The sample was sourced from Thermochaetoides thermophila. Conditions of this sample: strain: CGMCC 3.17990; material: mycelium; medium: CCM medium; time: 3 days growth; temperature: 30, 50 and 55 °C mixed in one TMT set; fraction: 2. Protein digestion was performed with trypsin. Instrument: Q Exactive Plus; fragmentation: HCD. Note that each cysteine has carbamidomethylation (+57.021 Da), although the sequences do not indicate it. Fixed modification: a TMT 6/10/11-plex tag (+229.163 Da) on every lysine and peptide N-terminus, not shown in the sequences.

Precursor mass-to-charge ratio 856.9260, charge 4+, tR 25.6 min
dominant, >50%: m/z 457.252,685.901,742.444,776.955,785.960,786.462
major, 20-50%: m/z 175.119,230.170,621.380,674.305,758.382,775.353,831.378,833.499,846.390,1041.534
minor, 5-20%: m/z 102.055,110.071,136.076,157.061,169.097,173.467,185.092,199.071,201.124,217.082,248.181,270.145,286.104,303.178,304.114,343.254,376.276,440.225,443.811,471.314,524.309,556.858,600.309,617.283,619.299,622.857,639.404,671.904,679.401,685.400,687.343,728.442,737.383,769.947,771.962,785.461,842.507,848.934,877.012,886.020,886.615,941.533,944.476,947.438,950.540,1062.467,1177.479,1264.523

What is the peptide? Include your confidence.
* KVLSPEEELSLSESSSSDDTATGCPGQR 99%

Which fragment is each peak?
- Imm-E, 102.055
- y1, 175.119
- SP internal, 185.092
- SE-18 internal, 199.071
- LS internal, 201.124
- SE internal, 217.082
- intact tag, 230.170
- SES-18 internal, 286.104
- y2, 303.178
- SES internal, 304.114
- y4-17, 440.225
- b4^2, 443.811
- y4, 457.252
- b6^2, 556.858
- y5, 617.283
- b7^2, 621.380
- y6, 674.305
- b8^2, 685.901
- b9^2, 742.444
- y7, 775.353
- b10-18^2, 776.955
- b10^2, 785.960
- b10^2 M+1, 786.462
- b11-18^2, 833.499
- b11^2, 842.507
- y8, 846.390
- b12-18^2, 877.012
- b12^2, 886.020
- b4, 886.615
- b13-18^2, 941.533
- y9, 947.438
- b13^2, 950.540
- y10, 1062.467
- y12, 1264.523